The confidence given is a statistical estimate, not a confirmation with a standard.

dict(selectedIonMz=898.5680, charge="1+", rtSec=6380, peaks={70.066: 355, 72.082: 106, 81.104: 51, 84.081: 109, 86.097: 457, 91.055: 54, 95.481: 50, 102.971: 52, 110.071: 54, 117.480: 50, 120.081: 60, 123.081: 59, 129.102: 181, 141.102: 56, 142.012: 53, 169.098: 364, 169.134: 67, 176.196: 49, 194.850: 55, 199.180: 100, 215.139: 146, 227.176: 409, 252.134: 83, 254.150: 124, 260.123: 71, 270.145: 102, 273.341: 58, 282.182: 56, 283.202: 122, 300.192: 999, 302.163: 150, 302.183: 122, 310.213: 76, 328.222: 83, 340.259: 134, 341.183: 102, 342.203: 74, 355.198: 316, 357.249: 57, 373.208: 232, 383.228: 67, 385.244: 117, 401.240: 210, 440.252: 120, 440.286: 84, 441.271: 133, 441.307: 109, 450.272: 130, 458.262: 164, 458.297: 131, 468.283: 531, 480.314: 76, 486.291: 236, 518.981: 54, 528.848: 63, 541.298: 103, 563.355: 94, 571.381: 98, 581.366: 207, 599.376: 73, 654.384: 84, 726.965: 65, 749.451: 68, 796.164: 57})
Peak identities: 300.19 = y3, 401.24 = y4, 458.26 = y5, 227.18 = b2, 340.26 = b3, 441.31 = b4, 599.38 = b6, 282.18 = y3-H2O, 383.23 = y4-H2O, 440.25 = y5-H2O, 541.30 = y6-H2O, 654.38 = y7-H2O, 480.31 = b5-H2O, 581.37 = b6-H2O, 749.45 = b8-H2O, 199.18 = a2, 571.38 = a6, 141.10 = int(PA-CO), 169.10 = int(PA), 215.14 = int(LT), 252.13 = int(TPA-H2O), 260.12 = int(TGT), 270.15 = int(TPA), 310.21 = int(LLT-H2O), 328.22 = int(LLT), 373.21 = int(LTGT), 385.24 = int(LLTG), 70.07 = immonium P, 86.10 = immonium L/I
Candidate peptides:
#1 ILLTGTPAL - 0.99
Formula: C42H75N9O12 | Calculated monoisotopic mass: 897.5535 Da | Error: +8.0 ppm | Intensity explained: 58% | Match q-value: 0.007 | Protein: DNA annealing helicase and endonuclease ZRANB3 (ZRANB3, Q5FWF4) | Position in protein: 184-192 | Species: Homo sapiens | Stretches of unproven order: P7-L9

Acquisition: Sample origin: Homo sapiens. Conditions of this sample: strain: HAP1; material: cultured cells; extract: HLA class I immunopeptides (W6/32 immunoprecipitation). No protease step here; the peptides were measured undigested. The fragmentation method was HCD, and the measurements were made on Q Exactive HF.